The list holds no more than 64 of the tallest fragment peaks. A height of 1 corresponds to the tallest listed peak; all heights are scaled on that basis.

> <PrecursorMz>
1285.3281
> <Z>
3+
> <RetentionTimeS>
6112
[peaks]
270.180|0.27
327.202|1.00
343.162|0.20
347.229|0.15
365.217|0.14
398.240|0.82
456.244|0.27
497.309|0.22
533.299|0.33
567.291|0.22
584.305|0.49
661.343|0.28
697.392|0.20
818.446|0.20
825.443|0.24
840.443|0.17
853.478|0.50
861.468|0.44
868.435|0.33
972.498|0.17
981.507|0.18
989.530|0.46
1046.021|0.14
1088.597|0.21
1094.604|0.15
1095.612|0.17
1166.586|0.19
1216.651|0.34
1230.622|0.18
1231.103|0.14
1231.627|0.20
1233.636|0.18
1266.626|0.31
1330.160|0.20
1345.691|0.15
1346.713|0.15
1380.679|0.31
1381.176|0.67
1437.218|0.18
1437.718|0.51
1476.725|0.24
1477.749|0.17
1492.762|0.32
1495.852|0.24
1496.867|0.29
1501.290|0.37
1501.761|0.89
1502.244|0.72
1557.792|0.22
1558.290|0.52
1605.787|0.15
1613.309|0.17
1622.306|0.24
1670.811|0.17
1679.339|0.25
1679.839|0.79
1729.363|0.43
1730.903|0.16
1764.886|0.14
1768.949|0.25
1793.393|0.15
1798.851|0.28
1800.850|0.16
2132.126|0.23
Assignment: [Carbamyl]-IIGAVDQIQLTQAQLEERQAEMEGAVQSIQGELSK
Confidence: 99%
Modifications: carbamylation on the N-terminus
Formula: C162H273N47O59S
Intensity explained: 58%
Neutral mass: 3852.962 Da
Peak annotations: 327.202 [b3] | 398.240 [b4] | 1679.839 [y30++ isotope] | 1381.176 [y25++ isotope] | 1558.290 [y28++ isotope] | 1437.718 [y26++ isotope] | 853.478 [b8] | 989.530 [y9] | 861.468 [y8] | 1216.651 [y12] | 533.299 [y5] | 1492.762 [y27-NH3++] | 1380.679 [y25++] | 661.343 [y6] | 270.180 [b2] | 456.244 [int VDQI] | 1679.339 [y30++] | 1476.725 [y14] | 1557.792 [y28++] | 497.309 [b5] | 1088.597 [y10] | 343.162 [int VDQ] | 1330.160 [y24++] | 1166.586 [y21++] | 1437.218 [y26++] | 1230.622 [y22++] | 972.498 [y9-NH3] | 1670.811 [y30-NH3++] | 1613.309 [y29-NH3++] | 1095.612 [b10 isotope] | 1345.691 [y13] | 347.229 [y3] | 1094.604 [b10] | 1605.787 [y15]

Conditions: Sample: Homo sapiens. Sample details: strain: U2OS; treatment: untreated; time: 0 h; extract: His10-SUMO-2 conjugate purification (denaturing). The proteins were cleaved with trypsin. Fragment ions were generated by HCD.